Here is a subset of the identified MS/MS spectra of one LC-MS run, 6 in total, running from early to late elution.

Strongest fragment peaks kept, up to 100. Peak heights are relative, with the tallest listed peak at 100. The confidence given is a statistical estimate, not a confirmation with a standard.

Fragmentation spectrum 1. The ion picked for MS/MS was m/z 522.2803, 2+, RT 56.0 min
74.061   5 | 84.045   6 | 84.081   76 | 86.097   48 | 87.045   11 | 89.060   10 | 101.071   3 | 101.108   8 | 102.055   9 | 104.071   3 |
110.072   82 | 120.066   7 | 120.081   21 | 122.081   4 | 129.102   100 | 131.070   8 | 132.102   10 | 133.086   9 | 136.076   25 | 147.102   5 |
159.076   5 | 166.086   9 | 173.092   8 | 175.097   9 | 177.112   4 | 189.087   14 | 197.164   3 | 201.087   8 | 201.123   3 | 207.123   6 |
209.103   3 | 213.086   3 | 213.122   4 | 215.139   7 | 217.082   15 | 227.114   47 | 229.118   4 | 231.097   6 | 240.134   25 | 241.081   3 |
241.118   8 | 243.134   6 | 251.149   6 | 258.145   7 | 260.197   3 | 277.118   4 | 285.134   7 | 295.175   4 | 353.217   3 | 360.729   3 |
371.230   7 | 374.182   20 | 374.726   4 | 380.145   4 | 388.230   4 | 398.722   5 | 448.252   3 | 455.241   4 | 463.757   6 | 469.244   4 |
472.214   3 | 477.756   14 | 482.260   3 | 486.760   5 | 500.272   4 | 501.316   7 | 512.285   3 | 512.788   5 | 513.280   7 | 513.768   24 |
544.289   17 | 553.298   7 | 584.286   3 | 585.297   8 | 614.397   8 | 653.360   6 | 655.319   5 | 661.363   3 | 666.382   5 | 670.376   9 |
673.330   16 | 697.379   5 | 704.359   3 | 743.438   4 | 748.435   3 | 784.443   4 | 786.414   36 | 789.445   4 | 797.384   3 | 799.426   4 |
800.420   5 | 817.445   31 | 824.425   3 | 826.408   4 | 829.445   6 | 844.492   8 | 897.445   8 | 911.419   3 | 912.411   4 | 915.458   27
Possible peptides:
- KEIEGIFHA	very strong, 99%
Interpreted peaks: y2 at 227.114; y3 at 374.182; y5 at 544.289; y6 at 673.330; y7 at 786.414; y8 at 915.458; b2 at 258.145; b3 at 371.230; b4 at 500.272; b6 at 670.376; b7 at 817.445; b8++ at 477.756; y2-H2O at 209.103; y6-H2O at 655.319; y8-H2O at 897.445; b2-H2O at 240.134; b2-NH3 at 241.118; b3-H2O at 353.217; b4-H2O at 482.260; b7-NH3 at 800.420; b8-NH3++ at 469.244; a1 at 101.108; p-H2O++ at 513.280; p-NH3++ at 513.768; internal EI-CO at 215.139; internal EI at 243.134; internal FH at 285.134; internal GIFH at 455.241; Imm-E-H2O at 84.045; Imm-K-NH3 at 84.081; Imm-L/I at 86.097; Imm-E at 102.055; Imm-H at 110.072; Imm-F at 120.081

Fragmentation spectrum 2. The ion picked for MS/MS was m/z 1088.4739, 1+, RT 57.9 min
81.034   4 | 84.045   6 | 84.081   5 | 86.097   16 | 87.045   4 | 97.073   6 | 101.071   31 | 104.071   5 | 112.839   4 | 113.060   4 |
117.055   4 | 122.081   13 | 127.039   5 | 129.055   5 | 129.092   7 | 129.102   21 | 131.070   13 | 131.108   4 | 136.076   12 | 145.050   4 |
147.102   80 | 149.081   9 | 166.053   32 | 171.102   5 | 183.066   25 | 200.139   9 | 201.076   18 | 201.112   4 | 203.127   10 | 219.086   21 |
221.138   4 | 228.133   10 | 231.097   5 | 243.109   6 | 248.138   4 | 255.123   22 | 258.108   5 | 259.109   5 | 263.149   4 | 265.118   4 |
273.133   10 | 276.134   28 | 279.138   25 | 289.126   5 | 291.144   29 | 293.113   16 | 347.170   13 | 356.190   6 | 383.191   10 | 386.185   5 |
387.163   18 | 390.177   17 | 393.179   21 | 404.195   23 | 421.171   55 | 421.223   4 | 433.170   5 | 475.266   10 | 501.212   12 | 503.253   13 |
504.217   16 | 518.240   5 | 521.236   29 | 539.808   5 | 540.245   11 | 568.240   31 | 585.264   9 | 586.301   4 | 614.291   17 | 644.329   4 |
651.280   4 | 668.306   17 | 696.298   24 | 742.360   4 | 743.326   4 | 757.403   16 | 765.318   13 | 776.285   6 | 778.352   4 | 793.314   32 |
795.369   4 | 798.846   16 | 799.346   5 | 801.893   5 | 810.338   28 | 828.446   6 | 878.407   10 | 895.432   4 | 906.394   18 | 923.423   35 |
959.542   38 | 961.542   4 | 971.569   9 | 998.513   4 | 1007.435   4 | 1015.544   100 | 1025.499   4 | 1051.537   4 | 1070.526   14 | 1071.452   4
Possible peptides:
- YEQFQNIM[+15.9949]	very strong, 99%
Interpreted peaks: y1 at 166.053; y2 at 279.138; y3 at 393.179; y4 at 521.236; y5 at 668.306; b2 at 293.113; b3 at 421.171; b4 at 568.240; b5 at 696.298; b6 at 810.338; b7 at 923.423; y4-NH3 at 504.217; y5-NH3 at 651.280; b6-NH3 at 793.314; b7-NH3 at 906.394; a2 at 265.118; a4 at 540.245; a7 at 895.432; p-NH3 at 1071.452; internal QNI at 356.190; internal FQN at 390.177; internal QFQ at 404.195; Imm-E-H2O at 84.045; Imm-L/I at 86.097; Imm-Q at 101.071; Imm-Y at 136.076

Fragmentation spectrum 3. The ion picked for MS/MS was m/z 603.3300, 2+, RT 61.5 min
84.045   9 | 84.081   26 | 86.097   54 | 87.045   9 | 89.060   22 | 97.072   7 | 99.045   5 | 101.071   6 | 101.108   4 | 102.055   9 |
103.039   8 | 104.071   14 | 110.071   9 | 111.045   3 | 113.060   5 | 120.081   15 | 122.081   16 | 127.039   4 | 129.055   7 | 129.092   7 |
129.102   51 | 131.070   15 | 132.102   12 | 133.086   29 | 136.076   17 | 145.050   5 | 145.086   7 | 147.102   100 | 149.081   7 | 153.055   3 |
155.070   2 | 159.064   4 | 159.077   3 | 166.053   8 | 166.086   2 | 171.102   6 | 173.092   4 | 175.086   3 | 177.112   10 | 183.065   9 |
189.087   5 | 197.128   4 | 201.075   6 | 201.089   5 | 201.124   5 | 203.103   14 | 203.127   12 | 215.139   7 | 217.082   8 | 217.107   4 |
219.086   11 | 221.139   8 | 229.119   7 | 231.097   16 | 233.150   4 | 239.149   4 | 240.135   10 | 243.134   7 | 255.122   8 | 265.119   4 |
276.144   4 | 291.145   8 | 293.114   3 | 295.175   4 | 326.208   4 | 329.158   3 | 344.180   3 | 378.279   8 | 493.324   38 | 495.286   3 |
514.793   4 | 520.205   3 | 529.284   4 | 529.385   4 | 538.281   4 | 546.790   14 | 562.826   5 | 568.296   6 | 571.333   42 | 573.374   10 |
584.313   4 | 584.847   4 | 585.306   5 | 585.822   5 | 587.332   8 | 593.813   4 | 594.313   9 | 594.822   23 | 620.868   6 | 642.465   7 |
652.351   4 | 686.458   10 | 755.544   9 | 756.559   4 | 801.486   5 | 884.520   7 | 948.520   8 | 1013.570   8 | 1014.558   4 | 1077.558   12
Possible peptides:
- KEM[+15.9949]DLSVVRL	strong, 90%
Interpreted peaks: y1 at 132.102; y5 at 573.374; y6 at 686.458; y7 at 801.486; y8 at 948.520; y9 at 1077.558; b4 at 520.205; y8-CH4SO at 884.520; y9-CH4SO at 1013.570; b2-H2O at 240.135; a1 at 101.108; p-CH4SO++ at 571.333; p-NH3++ at 594.822; Imm-E-H2O at 84.045; Imm-K-NH3 at 84.081; Imm-L/I at 86.097; Imm-E at 102.055

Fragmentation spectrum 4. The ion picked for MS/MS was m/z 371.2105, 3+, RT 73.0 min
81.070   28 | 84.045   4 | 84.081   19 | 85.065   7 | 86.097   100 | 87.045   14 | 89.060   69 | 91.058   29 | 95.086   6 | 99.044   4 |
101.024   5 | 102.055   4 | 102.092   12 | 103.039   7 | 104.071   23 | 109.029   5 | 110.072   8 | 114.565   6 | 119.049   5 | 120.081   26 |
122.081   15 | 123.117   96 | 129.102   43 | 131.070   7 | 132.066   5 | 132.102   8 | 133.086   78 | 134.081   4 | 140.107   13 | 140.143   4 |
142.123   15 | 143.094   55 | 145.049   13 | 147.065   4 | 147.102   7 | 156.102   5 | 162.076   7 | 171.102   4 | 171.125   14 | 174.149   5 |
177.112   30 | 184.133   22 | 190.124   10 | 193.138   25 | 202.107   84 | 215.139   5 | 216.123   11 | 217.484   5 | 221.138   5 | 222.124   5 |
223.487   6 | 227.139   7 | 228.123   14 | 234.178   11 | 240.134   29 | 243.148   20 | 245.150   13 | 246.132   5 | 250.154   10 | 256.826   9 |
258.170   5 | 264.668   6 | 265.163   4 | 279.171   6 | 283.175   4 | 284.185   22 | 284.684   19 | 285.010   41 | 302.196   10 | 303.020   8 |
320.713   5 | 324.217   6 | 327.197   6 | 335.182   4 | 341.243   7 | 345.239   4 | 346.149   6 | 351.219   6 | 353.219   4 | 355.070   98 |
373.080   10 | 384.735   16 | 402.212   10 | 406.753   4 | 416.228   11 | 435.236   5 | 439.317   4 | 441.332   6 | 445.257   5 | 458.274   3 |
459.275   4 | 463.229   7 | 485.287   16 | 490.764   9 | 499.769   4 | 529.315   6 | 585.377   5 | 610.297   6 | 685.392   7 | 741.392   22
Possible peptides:
- IEKPDIHFL	very strong, 99%
Interpreted peaks: y1 at 132.102; y2 at 279.171; y3 at 416.228; y4 at 529.315; y4++ at 265.163; y6 at 741.392; y8++ at 499.769; b8++ at 490.764; b3-H2O at 353.219; b3-H2O++ at 177.112; a2 at 215.139; Imm-E-H2O at 84.045; Imm-K-NH3 at 84.081; Imm-L/I at 86.097; Imm-E at 102.055; Imm-H at 110.072; Imm-F at 120.081

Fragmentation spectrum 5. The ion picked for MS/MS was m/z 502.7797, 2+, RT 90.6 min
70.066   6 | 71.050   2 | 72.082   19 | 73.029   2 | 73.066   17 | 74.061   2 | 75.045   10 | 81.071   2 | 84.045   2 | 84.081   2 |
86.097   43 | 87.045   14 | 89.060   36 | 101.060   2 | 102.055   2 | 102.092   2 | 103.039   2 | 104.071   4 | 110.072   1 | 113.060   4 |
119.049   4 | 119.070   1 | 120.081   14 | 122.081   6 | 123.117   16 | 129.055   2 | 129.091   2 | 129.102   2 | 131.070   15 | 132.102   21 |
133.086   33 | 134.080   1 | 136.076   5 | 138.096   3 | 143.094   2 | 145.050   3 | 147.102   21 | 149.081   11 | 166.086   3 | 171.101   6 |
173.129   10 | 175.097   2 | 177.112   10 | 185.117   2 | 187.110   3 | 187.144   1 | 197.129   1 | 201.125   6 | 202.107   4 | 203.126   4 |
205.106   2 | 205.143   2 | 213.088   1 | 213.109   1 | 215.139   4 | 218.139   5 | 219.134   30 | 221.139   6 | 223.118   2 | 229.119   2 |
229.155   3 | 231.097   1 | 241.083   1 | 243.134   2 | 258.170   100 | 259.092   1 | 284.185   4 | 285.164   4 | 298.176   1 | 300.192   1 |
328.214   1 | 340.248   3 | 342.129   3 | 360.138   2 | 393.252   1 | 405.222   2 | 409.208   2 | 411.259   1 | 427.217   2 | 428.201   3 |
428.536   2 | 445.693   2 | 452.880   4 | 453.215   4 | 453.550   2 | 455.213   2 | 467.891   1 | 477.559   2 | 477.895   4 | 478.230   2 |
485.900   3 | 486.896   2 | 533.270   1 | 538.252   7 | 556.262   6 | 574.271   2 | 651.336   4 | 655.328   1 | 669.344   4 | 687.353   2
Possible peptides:
- EETITLVSI	very strong, 99%
Interpreted peaks: y1 at 132.102; y2 at 219.134; b2 at 259.092; b3 at 360.138; b5 at 574.271; b6 at 687.353; y2-H2O at 201.125; y3-H2O at 300.192; b2-H2O at 241.083; b3-H2O at 342.129; b4-H2O at 455.213; b5-H2O at 556.262; b6-H2O at 669.344; a1 at 102.055; a2 at 231.097; Imm-V at 72.082; Imm-T at 74.061; Imm-E-H2O at 84.045; Imm-L/I at 86.097

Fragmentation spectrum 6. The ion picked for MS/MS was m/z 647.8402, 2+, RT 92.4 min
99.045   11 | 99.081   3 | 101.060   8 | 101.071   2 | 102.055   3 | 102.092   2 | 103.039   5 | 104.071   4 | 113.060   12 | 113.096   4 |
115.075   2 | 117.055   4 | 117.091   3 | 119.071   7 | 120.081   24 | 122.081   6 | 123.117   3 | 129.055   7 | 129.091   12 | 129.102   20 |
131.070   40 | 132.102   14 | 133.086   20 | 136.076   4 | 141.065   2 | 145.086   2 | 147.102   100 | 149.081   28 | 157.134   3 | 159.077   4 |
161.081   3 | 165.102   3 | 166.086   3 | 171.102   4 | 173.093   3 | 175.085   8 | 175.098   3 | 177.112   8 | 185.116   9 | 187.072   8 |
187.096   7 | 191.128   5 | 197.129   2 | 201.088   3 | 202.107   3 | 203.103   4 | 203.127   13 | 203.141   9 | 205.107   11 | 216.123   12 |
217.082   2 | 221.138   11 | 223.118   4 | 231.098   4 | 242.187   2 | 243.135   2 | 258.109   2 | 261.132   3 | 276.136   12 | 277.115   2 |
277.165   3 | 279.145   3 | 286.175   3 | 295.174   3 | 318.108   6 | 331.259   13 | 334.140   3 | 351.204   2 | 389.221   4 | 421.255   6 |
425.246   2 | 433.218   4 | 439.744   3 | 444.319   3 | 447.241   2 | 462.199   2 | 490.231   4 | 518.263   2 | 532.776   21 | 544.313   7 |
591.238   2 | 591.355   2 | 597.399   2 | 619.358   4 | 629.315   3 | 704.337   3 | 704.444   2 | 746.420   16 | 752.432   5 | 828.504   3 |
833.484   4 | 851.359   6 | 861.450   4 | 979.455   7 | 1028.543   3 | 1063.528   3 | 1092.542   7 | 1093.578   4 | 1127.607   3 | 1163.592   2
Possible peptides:
- GEFQELM[+15.9949]KLAL	very strong, 99%
Interpreted peaks: y1 at 132.102; y2 at 203.141; y4 at 444.319; y5 at 591.355; y6 at 704.444; y7 at 833.484; b2 at 187.072; b3 at 334.140; b4 at 462.199; b5 at 591.238; b7 at 851.359; b8 at 979.455; b8++ at 490.231; b9 at 1092.542; b10 at 1163.592; b9-CH4SO at 1028.543; a2 at 159.077; Imm-Q at 101.071; Imm-E at 102.055; Imm-F at 120.081

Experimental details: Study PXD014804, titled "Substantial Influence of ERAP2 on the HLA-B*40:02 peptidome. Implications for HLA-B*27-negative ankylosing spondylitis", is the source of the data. This sample is of Homo sapiens origin. The sample: strain: HMy2.C1R transfected with HLA-B*40:02; material: B lymphoblastoid cells; extract: HLA class I-bound peptides (W6/32 immunoaffinity, acid elution). Protease digestion: not performed. Mass spectrometer Q Exactive, fragmentation HCD.